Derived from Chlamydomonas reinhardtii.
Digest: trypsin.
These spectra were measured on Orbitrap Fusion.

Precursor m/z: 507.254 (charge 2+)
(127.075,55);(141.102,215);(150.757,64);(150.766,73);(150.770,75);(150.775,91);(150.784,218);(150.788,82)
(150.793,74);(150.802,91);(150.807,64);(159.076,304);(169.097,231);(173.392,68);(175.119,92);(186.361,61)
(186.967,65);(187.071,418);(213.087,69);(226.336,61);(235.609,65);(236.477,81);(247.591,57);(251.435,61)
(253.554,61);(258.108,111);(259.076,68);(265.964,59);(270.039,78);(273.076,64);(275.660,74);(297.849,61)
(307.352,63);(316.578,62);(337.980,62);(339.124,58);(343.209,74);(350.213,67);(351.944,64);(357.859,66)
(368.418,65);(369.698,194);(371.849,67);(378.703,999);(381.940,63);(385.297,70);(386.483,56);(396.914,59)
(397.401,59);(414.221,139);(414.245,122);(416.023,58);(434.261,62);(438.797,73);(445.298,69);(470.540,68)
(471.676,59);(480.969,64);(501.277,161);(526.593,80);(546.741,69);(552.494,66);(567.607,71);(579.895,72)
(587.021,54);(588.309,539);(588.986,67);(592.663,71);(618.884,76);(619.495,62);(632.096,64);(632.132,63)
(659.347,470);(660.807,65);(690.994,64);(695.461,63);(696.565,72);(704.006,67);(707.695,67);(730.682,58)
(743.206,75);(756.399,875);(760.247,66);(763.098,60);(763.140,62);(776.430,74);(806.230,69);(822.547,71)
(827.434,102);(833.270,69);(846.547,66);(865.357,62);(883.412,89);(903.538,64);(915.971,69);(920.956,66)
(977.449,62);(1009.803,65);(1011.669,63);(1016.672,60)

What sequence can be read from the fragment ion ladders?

Charge 2+ and m/z 507.254 put the neutral mass of the precursor at 1012.493 Da.

y series, read from the C-terminus, beginning at water plus a proton (19.018):
y1 175.119: +156.101 = R
y3 343.209: +168.090 = a gap consistent with A + P
y4 414.245: +71.036 = A
y5 501.277: +87.032 = S
y6 588.309: +87.032 = S
y7 659.347: +71.038 = A
y8 756.399: +97.052 = P
y9 827.434: +71.035 = A
Beyond the last y ion, up to the whole peptide (MH+): 186.07 = a gap consistent with W, or A + D, or E + G

b ions: N-terminus first, starting mass one proton (1.007):
b? 187.071: +186.064 = a gap consistent with W, or A + D, or E + G
b? 258.108: +71.037 = A

That gives [gap 186.064]APASSA[gap 168.090]R; these steps do not settle the rest.

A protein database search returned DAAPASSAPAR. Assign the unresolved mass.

186.064 Da is DA, whose residues add up to 186.064.
168.090 Da is PA, whose residues add up to 168.090.
The whole peptide comes to 1012.494 Da, against 1012.493 measured.

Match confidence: high, 99%
Fragment annotation:
175.119	y1+
343.209	y3+
414.245	y4+
501.277	y5+
588.309	y6+
659.347	y7+
756.399	y8+
378.703	y8++
827.434	y9+
414.221	y9++
187.071	b2+
258.108	b3+
369.698	y8-H2O++
159.076	a2+
141.102	internal AP-CO
169.097	internal AP